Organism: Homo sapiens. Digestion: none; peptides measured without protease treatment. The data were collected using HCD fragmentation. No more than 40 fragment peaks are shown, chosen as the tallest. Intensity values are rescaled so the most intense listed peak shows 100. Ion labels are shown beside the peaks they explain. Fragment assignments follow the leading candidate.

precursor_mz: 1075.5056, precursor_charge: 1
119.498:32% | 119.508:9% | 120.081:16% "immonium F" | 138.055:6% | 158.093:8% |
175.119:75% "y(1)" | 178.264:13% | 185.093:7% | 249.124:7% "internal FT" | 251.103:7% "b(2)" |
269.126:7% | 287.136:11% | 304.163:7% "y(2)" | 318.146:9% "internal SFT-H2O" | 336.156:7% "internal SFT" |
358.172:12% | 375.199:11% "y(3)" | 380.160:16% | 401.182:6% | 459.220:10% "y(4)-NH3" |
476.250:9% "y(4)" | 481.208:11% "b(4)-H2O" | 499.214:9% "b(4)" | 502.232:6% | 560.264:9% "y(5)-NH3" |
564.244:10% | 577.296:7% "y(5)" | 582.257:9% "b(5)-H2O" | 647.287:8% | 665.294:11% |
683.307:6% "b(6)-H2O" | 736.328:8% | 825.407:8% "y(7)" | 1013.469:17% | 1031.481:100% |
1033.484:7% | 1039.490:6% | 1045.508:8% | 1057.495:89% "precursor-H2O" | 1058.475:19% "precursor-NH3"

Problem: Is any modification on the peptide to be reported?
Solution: Negative.

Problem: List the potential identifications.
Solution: YSFTTTAER [99%]

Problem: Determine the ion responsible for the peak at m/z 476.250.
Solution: What appears at m/z 476.250 is y(4), namely the last 4 residues (TAER), charge 1+.

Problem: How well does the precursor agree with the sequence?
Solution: Computed m/z 1075.5055, giving +0.1 ppm error.